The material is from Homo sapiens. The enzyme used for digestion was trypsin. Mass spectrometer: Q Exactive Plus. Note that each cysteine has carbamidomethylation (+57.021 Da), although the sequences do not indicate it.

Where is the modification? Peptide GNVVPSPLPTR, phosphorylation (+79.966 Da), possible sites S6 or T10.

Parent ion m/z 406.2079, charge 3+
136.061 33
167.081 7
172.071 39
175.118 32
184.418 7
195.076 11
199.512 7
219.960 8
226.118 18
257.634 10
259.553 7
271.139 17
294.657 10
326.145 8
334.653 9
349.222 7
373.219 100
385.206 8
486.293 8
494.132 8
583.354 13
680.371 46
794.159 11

S6 accounts for y3 at 373.219 and y5 at 583.354, which T10 cannot do. Assigned site S6: GNVVPS[Phospho]PLPTR.

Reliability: 99%
Fragment annotation: 373.219 (y3), 172.071 (b2), 175.118 (y1), 271.139 (b3), 583.354 (y5)